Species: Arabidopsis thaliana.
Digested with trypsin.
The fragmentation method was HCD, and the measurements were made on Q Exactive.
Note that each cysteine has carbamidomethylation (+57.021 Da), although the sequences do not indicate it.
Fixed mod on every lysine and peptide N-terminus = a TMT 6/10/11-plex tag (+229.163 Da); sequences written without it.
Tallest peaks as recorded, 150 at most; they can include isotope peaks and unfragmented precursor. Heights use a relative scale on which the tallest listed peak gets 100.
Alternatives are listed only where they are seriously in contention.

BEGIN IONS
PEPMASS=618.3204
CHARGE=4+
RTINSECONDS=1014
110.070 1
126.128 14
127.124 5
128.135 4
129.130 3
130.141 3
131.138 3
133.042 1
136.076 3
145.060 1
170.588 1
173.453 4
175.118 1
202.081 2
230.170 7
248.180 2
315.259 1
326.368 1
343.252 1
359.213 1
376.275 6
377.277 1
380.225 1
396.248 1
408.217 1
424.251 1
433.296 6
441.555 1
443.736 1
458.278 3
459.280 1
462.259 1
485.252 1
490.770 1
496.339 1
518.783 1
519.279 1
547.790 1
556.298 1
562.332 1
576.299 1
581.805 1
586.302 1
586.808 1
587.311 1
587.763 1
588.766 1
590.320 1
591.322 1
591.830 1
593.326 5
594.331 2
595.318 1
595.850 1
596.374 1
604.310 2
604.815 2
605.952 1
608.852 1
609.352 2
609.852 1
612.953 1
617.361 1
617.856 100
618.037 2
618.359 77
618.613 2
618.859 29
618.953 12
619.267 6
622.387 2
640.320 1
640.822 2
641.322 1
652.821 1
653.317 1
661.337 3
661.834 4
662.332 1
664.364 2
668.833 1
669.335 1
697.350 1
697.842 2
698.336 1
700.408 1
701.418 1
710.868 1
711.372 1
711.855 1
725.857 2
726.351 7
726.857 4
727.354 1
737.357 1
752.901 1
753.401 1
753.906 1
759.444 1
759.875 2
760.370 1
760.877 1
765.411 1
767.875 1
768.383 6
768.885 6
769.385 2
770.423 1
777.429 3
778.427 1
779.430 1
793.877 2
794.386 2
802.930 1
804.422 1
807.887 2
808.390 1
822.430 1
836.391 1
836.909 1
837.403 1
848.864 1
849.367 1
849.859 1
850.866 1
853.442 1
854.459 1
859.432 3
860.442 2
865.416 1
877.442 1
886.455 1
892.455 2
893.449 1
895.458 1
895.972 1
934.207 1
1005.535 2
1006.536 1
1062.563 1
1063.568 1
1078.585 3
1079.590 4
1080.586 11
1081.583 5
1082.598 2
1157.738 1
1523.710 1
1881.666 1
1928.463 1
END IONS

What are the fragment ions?
y1 376.28 | y2 433.30 | y3 593.33 | y4 664.36 | y5 765.41 | y6 822.43 | b4 622.39 | b5 759.44 | b5^2 380.23 | b7^2 518.78 | b9^2 604.31 | b10^2 661.34 | b11^2 710.87 | b12^2 768.38 | b14^2 853.44 | y3-NH3 576.30 | y6-H2O 804.42 | b10-NH3^2 652.82 | b12-NH3^2 759.88 | Imm-H 110.07 | Imm-C(cam) 133.04 | Imm-Y 136.08 | whole tag 230.17 | tag reporter 126.13 | tag reporter 127.12 | tag reporter 128.14 | tag reporter 129.13 | tag reporter 130.14 | tag reporter 131.14 | y1 isotope 377.28 | y3 isotope 594.33 | b9^2 isotope 604.82 | b10-NH3^2 isotope 653.32 | b10^2 isotope 661.83 | b10^2 2nd isotope 662.33 | b11^2 isotope 711.37 | b12-NH3^2 isotope 760.37 | b12-NH3^2 2nd isotope 760.88 | b12^2 isotope 768.89 | b12^2 2nd isotope 769.39

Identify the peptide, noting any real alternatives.
VGVHHYNGNNVDLGTACGK (99%)

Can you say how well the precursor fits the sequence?
The calculated m/z is 618.3220, so the error is -2.6 ppm.

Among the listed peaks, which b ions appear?
b4, b5, b7, b9, b10, b11, b12 and b14.

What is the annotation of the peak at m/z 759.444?
m/z 759.444 is identified as b5, representing the first 5 residues (VGVHH), charge 1+.

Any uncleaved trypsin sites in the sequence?
Zero.